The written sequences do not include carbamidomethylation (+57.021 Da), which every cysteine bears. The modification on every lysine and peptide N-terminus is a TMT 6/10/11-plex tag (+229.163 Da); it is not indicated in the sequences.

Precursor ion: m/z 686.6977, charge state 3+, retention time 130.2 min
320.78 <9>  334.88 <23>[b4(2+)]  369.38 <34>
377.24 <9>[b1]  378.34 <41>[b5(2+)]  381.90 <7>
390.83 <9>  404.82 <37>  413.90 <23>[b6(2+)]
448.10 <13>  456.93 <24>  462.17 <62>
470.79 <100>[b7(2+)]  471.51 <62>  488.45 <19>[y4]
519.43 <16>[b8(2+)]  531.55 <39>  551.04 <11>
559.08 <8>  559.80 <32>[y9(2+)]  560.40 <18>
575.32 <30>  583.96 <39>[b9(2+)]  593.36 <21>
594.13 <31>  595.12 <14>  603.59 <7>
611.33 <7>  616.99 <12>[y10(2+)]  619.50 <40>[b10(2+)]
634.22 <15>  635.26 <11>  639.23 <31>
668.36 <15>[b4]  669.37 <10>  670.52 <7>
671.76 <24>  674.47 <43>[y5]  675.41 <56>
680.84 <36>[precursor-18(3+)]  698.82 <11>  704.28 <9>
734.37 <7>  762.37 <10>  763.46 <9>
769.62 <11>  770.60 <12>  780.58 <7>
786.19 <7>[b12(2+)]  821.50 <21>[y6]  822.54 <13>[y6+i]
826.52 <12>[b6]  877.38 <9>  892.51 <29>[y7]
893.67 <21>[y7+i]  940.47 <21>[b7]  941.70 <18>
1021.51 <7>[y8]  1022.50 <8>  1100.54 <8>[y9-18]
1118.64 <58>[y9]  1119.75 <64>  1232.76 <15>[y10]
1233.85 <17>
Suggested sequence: FPGHSANPEAFWSLLR
Estimated confidence: 99%
Modified residues: only the fixed ones | Theoretical neutral mass: 2057.0686 Da | Error: +1.3 ppm | Taxon: Paratrimastix pyriformis | Neutral mass: 2057.071 Da | Order taken from the database: P2-H4, S13-R16

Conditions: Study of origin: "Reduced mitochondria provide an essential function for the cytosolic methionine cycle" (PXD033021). Organism: Paratrimastix pyriformis. Conditions of this sample: material: cells; tmt channels: differential centrifugation subcellular fractions (LOPIT). Peptides were generated by digestion with trypsin. Recorded with CID fragmentation (instrument: Orbitrap Fusion). Fragment m/z values are accurate only to about 0.5.